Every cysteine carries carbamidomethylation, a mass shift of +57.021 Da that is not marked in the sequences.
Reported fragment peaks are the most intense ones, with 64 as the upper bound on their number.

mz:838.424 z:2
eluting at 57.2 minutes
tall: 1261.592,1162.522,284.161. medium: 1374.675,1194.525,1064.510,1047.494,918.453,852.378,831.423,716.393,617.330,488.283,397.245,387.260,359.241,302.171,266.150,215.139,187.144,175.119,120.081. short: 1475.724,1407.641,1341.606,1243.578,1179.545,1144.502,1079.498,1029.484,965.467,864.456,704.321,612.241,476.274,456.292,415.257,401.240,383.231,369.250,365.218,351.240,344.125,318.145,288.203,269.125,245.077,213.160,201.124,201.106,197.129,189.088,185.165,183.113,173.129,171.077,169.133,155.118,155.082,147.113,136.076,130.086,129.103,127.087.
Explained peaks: a2 at 173.13; y1 at 175.12; b2-H2O at 183.11; internal IV-CO at 185.17; internal TI-CO at 187.14; internal TI-H2O at 197.13; b2 at 201.12; internal IV at 213.16; internal TI at 215.14; internal DE at 245.08; b3-H2O at 284.16; y2 at 288.20; b3 at 302.17; y3 at 359.24; a4 at 387.26; b4-H2O at 397.25; internal STIV at 401.24; b4 at 415.26; y4 at 488.28; y5 at 617.33; y6 at 716.39; y7 at 831.42; y8 at 918.45; y9-H2O at 1029.48; y9 at 1047.49; y10-H2O at 1144.50; y10 at 1162.52; y11-H2O at 1243.58; y11 at 1261.59; y12 at 1374.68; y13 at 1475.72
Best hit: LSTIVDESDVEEALR
ID confidence: very high, 99%
Formula: C70H118N18O29
Monoisotopic mass: 1674.8312 Da
Precursor neutral mass: 1674.833 Da
Residues whose order the peaks leave open: L1-S2
Probably mixed in: TSFFDNISCESLEK [z=2] - y1 at 147.11; b2 at 189.09; y4 at 476.27; y7 at 852.38; y8 at 965.47; y9 at 1079.50; y10 at 1194.53; y11 at 1341.61

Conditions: Proteins were cut into peptides with trypsin. The technique used to fragment the peptides was HCD.